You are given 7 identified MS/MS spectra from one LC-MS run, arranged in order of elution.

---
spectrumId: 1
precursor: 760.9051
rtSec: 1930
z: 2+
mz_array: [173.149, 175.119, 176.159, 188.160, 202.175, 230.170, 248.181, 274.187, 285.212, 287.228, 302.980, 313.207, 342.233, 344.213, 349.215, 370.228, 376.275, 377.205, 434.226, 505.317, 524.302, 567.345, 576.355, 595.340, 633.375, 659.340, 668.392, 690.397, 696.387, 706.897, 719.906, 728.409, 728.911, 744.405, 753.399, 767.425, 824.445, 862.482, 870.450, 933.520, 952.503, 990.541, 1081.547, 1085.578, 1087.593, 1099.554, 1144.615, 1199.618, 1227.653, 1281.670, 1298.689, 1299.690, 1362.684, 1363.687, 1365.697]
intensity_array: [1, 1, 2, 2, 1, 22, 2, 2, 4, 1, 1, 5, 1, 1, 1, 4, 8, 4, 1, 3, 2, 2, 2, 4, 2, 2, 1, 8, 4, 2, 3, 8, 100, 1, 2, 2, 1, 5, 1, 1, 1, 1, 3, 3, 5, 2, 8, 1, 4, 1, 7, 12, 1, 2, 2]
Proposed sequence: (+229.16)-M(+15.99)GPGATAGGAEK(+229.16), 99%
Order taken from the database: T6-A7
Peak identities:
- y1, 376.275
- y2, 505.317
- y3, 576.355
- y4, 633.375
- y5, 690.397
- y7, 862.482
- y8, 933.520
- y9, 990.541
- y10, 1087.593
- y11, 1144.615
- b1, 377.205
- b2, 434.226
- b5, 659.340
- y6-17, 744.405
- b2-64, 370.228
- b4-64, 524.302
- b5-64, 595.340
- b6-64, 696.387
- b7-64, 767.425
- b8-64, 824.445
- b10-64, 952.503
- b11-64, 1081.547
- precursor-64(2+), 728.911
- intact tag, 230.170

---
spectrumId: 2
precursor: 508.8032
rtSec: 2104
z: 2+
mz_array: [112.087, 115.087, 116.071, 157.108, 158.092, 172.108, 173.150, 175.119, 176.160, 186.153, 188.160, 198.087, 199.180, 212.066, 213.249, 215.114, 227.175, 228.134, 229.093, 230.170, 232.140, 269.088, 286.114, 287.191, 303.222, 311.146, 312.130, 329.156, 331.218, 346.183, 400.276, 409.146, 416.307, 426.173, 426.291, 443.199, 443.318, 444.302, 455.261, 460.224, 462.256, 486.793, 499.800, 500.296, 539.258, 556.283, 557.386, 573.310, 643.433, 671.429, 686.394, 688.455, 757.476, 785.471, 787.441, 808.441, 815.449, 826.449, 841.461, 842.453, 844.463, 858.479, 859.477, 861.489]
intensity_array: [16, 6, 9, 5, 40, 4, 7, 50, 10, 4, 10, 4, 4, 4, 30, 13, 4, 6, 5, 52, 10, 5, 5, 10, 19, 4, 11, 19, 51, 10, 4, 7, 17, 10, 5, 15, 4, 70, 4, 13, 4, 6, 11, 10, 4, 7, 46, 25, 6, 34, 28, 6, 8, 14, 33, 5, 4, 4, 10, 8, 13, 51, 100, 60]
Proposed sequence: (+229.16)-TILNNGR, 99%
Order taken from the database: none
Peak identities:
- y1, 175.119
- y2, 232.140
- y3, 346.183
- y4, 460.224
- y5, 573.310
- y6, 686.394
- b1, 331.218
- b2, 444.302
- b3, 557.386
- b4, 671.429
- b5, 785.471
- y1-18, 157.108
- y1-17, 158.092
- y2-17, 215.114
- y3-17, 329.156
- y4-17, 443.199
- y5-17, 556.283
- b2-18, 426.291
- a1, 303.222
- a2, 416.307
- a4, 643.433
- a5, 757.476
- precursor-18(2+), 499.800
- precursor-17(2+), 500.296
- internal IL-28, 199.180
- internal IL, 227.175
- internal LN, 228.134
- internal NN, 229.093
- internal NNG, 286.114
- internal ILNN, 455.261
- imm(R-17), 112.087
- intact tag, 230.170

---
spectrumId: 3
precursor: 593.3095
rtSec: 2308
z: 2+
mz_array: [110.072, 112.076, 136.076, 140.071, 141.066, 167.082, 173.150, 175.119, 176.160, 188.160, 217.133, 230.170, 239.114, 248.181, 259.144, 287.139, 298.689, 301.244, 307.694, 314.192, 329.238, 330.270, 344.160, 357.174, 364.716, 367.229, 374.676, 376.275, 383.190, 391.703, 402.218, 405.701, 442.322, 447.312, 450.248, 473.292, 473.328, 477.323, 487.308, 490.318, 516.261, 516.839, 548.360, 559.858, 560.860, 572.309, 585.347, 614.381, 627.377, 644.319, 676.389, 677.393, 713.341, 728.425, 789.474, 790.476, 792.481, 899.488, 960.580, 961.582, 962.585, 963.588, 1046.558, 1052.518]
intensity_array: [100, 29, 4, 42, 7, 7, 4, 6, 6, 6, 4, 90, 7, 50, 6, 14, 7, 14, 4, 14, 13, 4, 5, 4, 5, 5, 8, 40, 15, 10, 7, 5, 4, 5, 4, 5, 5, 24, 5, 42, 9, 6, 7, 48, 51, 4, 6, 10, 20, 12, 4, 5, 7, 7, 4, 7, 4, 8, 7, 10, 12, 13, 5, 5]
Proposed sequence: (+42.01)-PFGNTHNK(+229.16), 99%
Taxon: Equus caballus | Order taken from the database: none
Peak identities:
- y1, 376.275
- y2, 490.318
- y3, 627.377
- y4, 728.425
- y4(2+), 364.716
- y6, 899.488
- y6(2+), 450.248
- y7, 1046.558
- b1, 140.071
- b2, 287.139
- b3, 344.160
- y2-17, 473.292
- a1, 112.076
- a2, 259.144
- imm(H), 110.072
- intact tag, 230.170

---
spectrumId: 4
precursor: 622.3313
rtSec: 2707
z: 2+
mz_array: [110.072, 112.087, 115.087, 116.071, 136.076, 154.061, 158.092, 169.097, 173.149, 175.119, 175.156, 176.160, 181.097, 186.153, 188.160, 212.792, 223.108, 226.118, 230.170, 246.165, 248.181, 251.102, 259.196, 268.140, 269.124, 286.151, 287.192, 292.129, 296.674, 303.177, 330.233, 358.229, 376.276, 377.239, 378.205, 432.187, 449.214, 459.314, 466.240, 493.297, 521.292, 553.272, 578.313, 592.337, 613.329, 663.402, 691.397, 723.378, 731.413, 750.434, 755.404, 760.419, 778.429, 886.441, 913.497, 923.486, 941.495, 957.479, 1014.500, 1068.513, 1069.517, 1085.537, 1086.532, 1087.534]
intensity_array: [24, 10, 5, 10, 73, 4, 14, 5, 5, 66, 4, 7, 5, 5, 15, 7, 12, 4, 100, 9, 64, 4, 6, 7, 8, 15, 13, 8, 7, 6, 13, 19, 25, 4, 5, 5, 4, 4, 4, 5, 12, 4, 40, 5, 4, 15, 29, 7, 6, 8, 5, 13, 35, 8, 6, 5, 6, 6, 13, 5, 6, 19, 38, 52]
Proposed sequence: (+229.16)-GAYGLSYQR, 99%
Taxon: Equus caballus | Order taken from the database: none
Peak identities:
- y1, 175.119
- y2, 303.177
- y3, 466.240
- y4, 553.272
- y6, 723.378
- y7, 886.441
- y8, 957.479
- b1, 287.192
- b2, 358.229
- b3, 521.292
- b4, 578.313
- b5, 691.397
- b6, 778.429
- b7, 941.495
- y1-17, 158.092
- y2-17, 286.151
- y3-17, 449.214
- b6-18, 760.419
- b7-18, 923.486
- a1, 259.196
- a2, 330.233
- a3, 493.297
- a5, 663.402
- a6, 750.434
- a7, 913.497
- precursor-18(2+), 613.329
- internal SY-28, 223.108
- internal SY, 251.102
- internal YQ, 292.129
- imm(R-17), 112.087
- imm(Y), 136.076
- intact tag, 230.170

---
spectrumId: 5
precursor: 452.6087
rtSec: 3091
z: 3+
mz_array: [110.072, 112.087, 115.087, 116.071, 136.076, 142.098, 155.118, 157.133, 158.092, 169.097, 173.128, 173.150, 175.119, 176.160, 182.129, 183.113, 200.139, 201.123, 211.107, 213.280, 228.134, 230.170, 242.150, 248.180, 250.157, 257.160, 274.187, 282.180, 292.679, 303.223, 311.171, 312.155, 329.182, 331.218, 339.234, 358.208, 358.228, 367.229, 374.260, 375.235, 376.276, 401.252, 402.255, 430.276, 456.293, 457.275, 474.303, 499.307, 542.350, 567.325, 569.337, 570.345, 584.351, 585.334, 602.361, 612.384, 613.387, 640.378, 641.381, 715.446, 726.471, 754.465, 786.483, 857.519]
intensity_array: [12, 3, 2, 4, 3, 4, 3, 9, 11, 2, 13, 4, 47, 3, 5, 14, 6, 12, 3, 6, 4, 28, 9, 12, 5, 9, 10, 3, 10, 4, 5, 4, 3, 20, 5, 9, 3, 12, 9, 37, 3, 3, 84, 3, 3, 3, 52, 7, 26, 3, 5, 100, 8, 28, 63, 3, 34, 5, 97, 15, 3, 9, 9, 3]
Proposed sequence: (+229.16)-TAPAALQVTVR, 99%
Taxon: Equus caballus | Order taken from the database: none
Peak identities:
- y1, 175.119
- y2, 274.187
- y3, 375.235
- y4, 474.303
- y5, 602.361
- y6, 715.446
- y6(2+), 358.228
- y7, 786.483
- y8, 857.519
- b1, 331.218
- b2, 402.255
- b3, 499.307
- b4, 570.345
- b5, 641.381
- b6, 754.465
- y1-17, 158.092
- y2-17, 257.160
- y3-17, 358.208
- y4-18, 456.293
- y4-17, 457.275
- y5-18, 584.351
- y5-17, 585.334
- y5-18(2+), 292.679
- a1, 303.223
- a2, 374.260
- a4, 542.350
- a5, 613.387
- a6, 726.471
- internal AP, 169.097
- internal VT-28, 173.128
- internal VT-18, 183.113
- internal QV-28, 200.139
- internal VT, 201.123
- internal QV, 228.134
- internal LQ, 242.150
- internal APAA, 311.171
- internal QVT, 329.182
- imm(R-17), 112.087
- intact tag, 230.170

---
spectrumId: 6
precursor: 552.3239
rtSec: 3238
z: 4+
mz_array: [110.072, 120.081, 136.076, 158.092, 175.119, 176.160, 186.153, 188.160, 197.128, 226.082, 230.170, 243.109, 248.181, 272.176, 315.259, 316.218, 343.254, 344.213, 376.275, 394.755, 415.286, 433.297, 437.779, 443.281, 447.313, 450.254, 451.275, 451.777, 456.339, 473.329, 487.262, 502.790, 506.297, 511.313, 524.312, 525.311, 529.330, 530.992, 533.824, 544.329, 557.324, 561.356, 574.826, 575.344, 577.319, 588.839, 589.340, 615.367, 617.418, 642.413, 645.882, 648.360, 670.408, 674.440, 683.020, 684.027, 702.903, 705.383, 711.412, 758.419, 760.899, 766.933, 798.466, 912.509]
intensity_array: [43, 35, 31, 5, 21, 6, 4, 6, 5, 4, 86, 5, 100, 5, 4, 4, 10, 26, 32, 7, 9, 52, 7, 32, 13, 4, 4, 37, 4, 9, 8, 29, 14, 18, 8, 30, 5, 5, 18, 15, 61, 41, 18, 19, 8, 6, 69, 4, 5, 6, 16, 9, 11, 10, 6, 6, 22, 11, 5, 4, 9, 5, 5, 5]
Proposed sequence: (+229.16)-K(+229.16)NSNFQLNQLQGK(+229.16), 99%
Order taken from the database: K1-S3
Peak identities:
- y1, 376.275
- y2, 433.297
- y3, 561.356
- y4, 674.440
- b3(2+), 394.755
- b4(2+), 451.777
- b5(2+), 525.311
- b6(2+), 589.340
- b7(2+), 645.882
- b8(2+), 702.903
- b9(2+), 766.933
- y2-18, 415.286
- y3-17, 544.329
- b9-17(2+), 758.419
- imm(F), 120.081
- intact tag, 230.170

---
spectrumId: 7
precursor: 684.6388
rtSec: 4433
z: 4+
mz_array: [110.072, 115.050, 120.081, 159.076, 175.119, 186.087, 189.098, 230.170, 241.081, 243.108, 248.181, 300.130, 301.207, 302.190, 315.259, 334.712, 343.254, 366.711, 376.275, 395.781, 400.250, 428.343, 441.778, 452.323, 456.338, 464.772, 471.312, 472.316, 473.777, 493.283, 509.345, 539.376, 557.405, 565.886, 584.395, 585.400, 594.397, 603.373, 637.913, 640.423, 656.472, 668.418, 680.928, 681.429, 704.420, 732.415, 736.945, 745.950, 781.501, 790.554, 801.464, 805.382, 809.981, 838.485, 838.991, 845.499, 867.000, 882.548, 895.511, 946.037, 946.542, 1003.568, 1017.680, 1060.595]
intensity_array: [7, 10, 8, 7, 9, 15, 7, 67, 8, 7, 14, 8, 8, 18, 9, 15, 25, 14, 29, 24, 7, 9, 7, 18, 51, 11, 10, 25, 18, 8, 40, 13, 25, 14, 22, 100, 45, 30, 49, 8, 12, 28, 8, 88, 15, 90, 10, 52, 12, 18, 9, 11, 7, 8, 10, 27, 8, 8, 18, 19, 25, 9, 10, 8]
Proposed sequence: (+229.16)-LIM(+15.99)ELTGGGQESSGLNLGK(+229.16)K(+229.16), 99%
Taxon: Equus caballus | Order taken from the database: G18-K19
Peak identities:
- y1, 376.275
- y3, 790.554
- y3(2+), 395.781
- y4(2+), 452.323
- y5, 1017.680
- y5(2+), 509.345
- y6(2+), 565.886
- y7(2+), 594.397
- y8(2+), 637.913
- y9(2+), 681.429
- y10(2+), 745.950
- y11(2+), 809.981
- y12(2+), 838.485
- y13(2+), 867.000
- y14(2+), 895.511
- y15(2+), 946.037
- b1, 343.254
- b2, 456.338
- b3, 603.373
- b4, 732.415
- b5, 845.499
- b6, 946.542
- b7, 1003.568
- b8, 1060.595
- y10-18(2+), 736.945
- y11-17(2+), 801.464
- b3-64, 539.376
- b4-64, 668.418
- b5-64, 781.501
- b6-64, 882.548
- a1, 315.259
- a2, 428.343
- a4, 704.420
- internal GG, 115.050
- internal TG, 159.076
- internal GQ, 186.087
- internal GGQ, 243.108
- internal GGGQ, 300.130
- intact tag, 230.170
- y12(2+) 13C, 838.991

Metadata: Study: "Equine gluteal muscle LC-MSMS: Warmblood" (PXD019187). The specimen is from Equus caballus. Sample conditions: strain: Warmblood; material: gluteus medius muscle; mixed groups: myofibrillar myopathy and control horses in one TMT10 set; extract: RIPA buffer protein extract, tryptic peptides. Proteolysis was carried out with trypsin. These spectra were measured on Q Exactive HF.